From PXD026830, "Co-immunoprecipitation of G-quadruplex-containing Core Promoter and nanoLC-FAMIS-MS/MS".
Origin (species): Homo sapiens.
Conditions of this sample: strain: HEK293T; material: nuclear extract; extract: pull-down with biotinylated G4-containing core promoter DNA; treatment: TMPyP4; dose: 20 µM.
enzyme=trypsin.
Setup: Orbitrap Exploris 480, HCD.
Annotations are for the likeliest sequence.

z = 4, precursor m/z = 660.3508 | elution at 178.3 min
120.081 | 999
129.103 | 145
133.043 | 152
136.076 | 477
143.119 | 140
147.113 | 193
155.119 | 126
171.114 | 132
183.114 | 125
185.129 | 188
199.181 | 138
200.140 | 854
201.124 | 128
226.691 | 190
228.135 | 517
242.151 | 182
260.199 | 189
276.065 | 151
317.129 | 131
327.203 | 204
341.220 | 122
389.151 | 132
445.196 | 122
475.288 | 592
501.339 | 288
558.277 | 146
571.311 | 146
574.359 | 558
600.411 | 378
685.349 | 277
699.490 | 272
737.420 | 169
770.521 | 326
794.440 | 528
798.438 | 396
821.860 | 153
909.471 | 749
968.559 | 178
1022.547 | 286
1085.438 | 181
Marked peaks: 120.081 imm(F); 129.103 y1-H2O+; 133.043 imm(C(cam)); 136.076 imm(Y); 143.119 internal VA-CO; 147.113 y1+; 171.114 internal VA; 183.114 internal VT-H2O; 185.129 internal AL; 200.140 a2+; 201.124 internal VT; 228.135 b2+; 242.151 internal QL; 260.199 y2+; 276.065 internal DC(+57.02); 327.203 b3+; 341.220 internal QLV; 389.151 internal IDC(+57.02); 475.288 y4+; 574.359 y5+; 685.349 b6+; 737.420 y6+; 794.440 y7+; 798.438 b7+; 909.471 y8+; 968.559 b9+; 1022.547 y9+
Peptide: NIVTEQLVALIDC(+57.02)FLDGYVSQLK
Confidence: secure, 99%
Alternative assignments: none close
Cleavages seen: 13 of 22; Source protein: Nuclear pore complex protein Nup133 (NUP133, Q8WUM0); Residues: 799-821; Stretches of unproven order: N1-I2, T4-Q6, V8-A9, L10-F14, S20-Q21